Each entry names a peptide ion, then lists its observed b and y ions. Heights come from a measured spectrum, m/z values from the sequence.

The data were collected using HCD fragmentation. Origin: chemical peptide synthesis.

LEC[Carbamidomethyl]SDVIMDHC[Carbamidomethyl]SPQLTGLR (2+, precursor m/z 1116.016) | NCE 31
-----
175.119(24) (y1)
243.134(14) (b2)
288.203(5) (y2)
345.224(25) (y3)
403.165(22) (b3)
446.272(27) (y4)
490.197(2) (b4)
559.356(11) (y5)
584.798(12) (y10(2+))
605.224(40) (b5)
642.312(5) (y11(2+))
687.415(4) (y6)
704.292(44) (b6)
707.832(13) (y12(2+))
764.374(22) (y13(2+))
784.468(64) (y7)
813.908(37) (y14(2+))
817.376(22) (b7)
871.500(48) (y8)
914.938(17) (y16(2+))
948.417(3) (b8)
994.953(45) (y17(2+))
1031.530(68) (y9)
1059.474(13) (y18(2+))
1063.443(6) (b9)
1168.589(93) (y10)
1200.502(17) (b10)
1283.616(69) (y11)
1360.533(12) (b11)
1414.657(100) (y12)
1447.565(13) (b12)
1527.741(53) (y13)
1626.809(10) (y14)
1672.676(4) (b14)
1741.836(6) (y15)
1785.760(4) (b15)
1828.868(6) (y16)
-----

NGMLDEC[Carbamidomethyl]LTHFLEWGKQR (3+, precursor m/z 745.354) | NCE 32
-----
172.072(82) (b2)
175.119(46) (y1)
303.112(85) (b3)
303.178(12) (y2)
431.272(4) (y3)
488.294(27) (y4)
532.288(5) (y8(2+))
600.817(17) (y9(2+))
651.341(19) (y10(2+))
674.373(47) (y5)
707.883(9) (y11(2+))
787.898(38) (y12(2+))
803.416(39) (y6)
852.420(31) (y13(2+))
909.933(89) (y14(2+))
916.500(37) (y7)
966.475(100) (y15(2+))
1031.995(11) (y16(2+))
1060.506(15) (y17(2+))
1063.568(52) (y8)
1200.627(35) (y9)
1301.675(22) (y10)
1414.759(4) (y11)
-----

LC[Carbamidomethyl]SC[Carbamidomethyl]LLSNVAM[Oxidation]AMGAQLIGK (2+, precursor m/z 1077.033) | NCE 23
-----
147.113(5) (y1)
204.134(79) (y2)
317.218(34) (y3)
361.154(6) (b3)
430.302(29) (y4)
521.185(6) (b4)
558.361(22) (y5)
634.269(33) (b5)
686.420(69) (y7)
747.353(46) (b6)
817.460(31) (y8)
834.385(26) (b7)
888.497(31) (y9)
896.960(5) (y17(2+))
940.476(19) (y18(2+))
1020.491(21) (y19(2+))
1035.533(46) (y10)
1047.496(58) (b9)
1106.570(100) (y11)
1118.533(9) (b10)
1205.638(28) (y12)
1265.569(20) (b11)
1336.606(15) (b12)
1406.713(55) (y14)
1467.646(18) (b13)
1519.797(23) (y15)
1949.932(6) (b18)
-----

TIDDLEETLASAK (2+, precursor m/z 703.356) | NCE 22
-----
147.113(3) (y1)
215.139(71) (b2)
218.150(6) (y2)
305.182(17) (y3)
330.166(17) (b3)
376.219(13) (y4)
445.193(18) (b4)
481.264(1) (y9(2+))
489.303(6) (y5)
558.277(11) (b5)
596.291(3) (y11(2+))
652.833(4) (y12(2+))
687.320(6) (b6)
719.393(23) (y7)
816.362(3) (b7)
848.436(42) (y8)
917.410(1) (b8)
961.520(18) (y9)
1030.494(1) (b9)
1076.547(14) (y10)
1101.531(2) (b10)
1191.574(100) (y11)
-----

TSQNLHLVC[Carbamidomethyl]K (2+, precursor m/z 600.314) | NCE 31
-----
147.113(51) (y1)
189.087(19) (b2)
307.143(100) (y2)
317.146(4) (b3)
406.212(44) (y3)
431.188(18) (b4)
442.245(10) (y7(2+))
506.274(23) (y8(2+))
519.296(41) (y4)
544.273(16) (b5)
549.790(70) (y9(2+))
656.355(75) (y5)
681.331(24) (b6)
769.439(28) (y6)
794.416(31) (b7)
883.482(60) (y7)
893.484(34) (b8)
1011.540(30) (y8)
1053.515(25) (b9)
-----

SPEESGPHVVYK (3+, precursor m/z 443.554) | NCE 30
-----
147.113(29) (y1)
185.092(19) (b2)
310.176(26) (y2)
314.135(3) (b3)
323.190(2) (y5(2+))
371.716(9) (y6(2+))
400.227(10) (y7(2+))
409.245(15) (y3)
411.175(12) (b8(2+))
443.743(100) (y8(2+))
460.709(7) (b9(2+))
508.264(8) (y9(2+))
508.313(9) (y4)
510.243(2) (b10(2+))
572.785(21) (y10(2+))
621.312(10) (y11(2+))
645.372(6) (y5)
742.425(7) (y6)
799.446(7) (y7)
821.342(2) (b8)
886.478(15) (y8)
1015.521(5) (y9)
1144.563(2) (y10)
-----

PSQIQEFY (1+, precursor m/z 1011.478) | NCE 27
-----
182.081(4) (y1)
185.092(3) (b2)
313.151(100) (b3)
329.150(8) (y2)
426.235(63) (b4)
458.192(3) (y3)
554.293(48) (b5)
586.251(15) (y4)
683.336(62) (b6)
699.335(6) (y5)
827.393(2) (y6)
830.404(34) (b7)
-----

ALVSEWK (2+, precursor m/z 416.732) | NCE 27
-----
147.113(5) (y1)
185.128(37) (b2)
284.197(2) (b3)
324.671(4) (y5(2+))
333.192(27) (y2)
381.213(1) (y6(2+))
462.235(4) (y3)
549.267(46) (y4)
648.335(100) (y5)
761.419(7) (y6)
-----

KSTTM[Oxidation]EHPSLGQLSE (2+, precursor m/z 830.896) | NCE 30
-----
148.060(8) (y1)
216.134(5) (b2)
235.092(22) (y2)
317.182(2) (b3)
348.177(9) (y3)
416.187(2) (b7(2+))
476.235(4) (y4)
508.229(9) (b9(2+))
533.257(4) (y5)
564.771(6) (b10(2+))
565.265(4) (b5)
593.282(18) (b11(2+))
646.341(3) (y6)
657.311(100) (b12(2+))
694.308(5) (b6)
713.853(48) (b13(2+))
757.369(25) (b14(2+))
830.425(98) (y8)
928.419(3) (b8)
967.484(4) (y9)
1015.451(4) (b9)
1128.535(12) (b10)
1185.557(10) (b11)
1313.615(6) (b12)
1445.658(2) (y13)
-----

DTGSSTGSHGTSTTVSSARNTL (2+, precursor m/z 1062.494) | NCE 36
-----
217.082(35) (b2)
274.103(13) (b3)
361.135(23) (b4)
448.167(7) (b5)
503.294(19) (y4)
574.331(23) (y5)
606.237(6) (b7)
661.363(42) (y6)
693.269(11) (b8)
716.363(53) (y14(2+))
748.395(100) (y7)
759.879(7) (y15(2+))
788.390(9) (y16(2+))
830.328(16) (b9)
838.914(16) (y17(2+))
847.463(45) (y8)
882.430(13) (y18(2+))
887.349(15) (b10)
948.511(58) (y9)
954.456(8) (y20(2+))
988.397(9) (b11)
1004.980(15) (y21(2+))
1049.559(40) (y10)
-----

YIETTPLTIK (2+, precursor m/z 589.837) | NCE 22
-----
147.113(2) (y1)
260.197(1) (y2)
277.155(61) (b2)
361.245(2) (y3)
406.197(12) (b3)
451.763(2) (y8(2+))
507.245(3) (b4)
508.305(5) (y9(2+))
571.381(15) (y5)
608.293(2) (b5)
672.429(9) (y6)
773.477(26) (y7)
902.519(100) (y8)
1015.603(4) (y9)
-----

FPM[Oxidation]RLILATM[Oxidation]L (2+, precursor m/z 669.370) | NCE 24
-----
132.102(19) (y1)
279.137(99) (y2)
380.185(100) (y3)
451.222(56) (y4)
530.305(27) (b9(2+))
564.306(57) (y5)
595.835(53) (y10(2+))
603.822(78) (b10(2+))
661.349(46) (b5)
774.433(82) (b6)
887.517(78) (b7)
958.554(90) (b8)
1059.602(52) (b9)
-----

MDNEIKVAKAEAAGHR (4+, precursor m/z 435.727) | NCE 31
-----
156.593(5) (y2(2+))
175.119(66) (y1)
185.103(4) (y3(2+))
220.622(7) (y4(2+))
247.075(10) (b2)
256.140(8) (y5(2+))
312.178(7) (y2)
320.662(3) (y6(2+))
337.189(2) (y10(3+))
356.180(11) (y7(2+))
361.118(6) (b3)
369.199(45) (y3)
379.888(5) (y11(3+))
417.582(8) (y12(3+))
420.228(24) (y8(2+))
440.236(48) (y4)
455.746(29) (y9(2+))
460.597(7) (y13(3+))
490.160(8) (b4)
498.611(25) (y14(3+))
505.281(43) (y10(2+))
511.274(63) (y5)
536.953(100) (y15(3+))
569.328(54) (y11(2+))
625.870(27) (y12(2+))
640.316(38) (y6)
690.391(12) (y13(2+))
711.353(42) (y7)
839.448(6) (y8)
910.485(11) (y9)
1009.554(3) (y10)
-----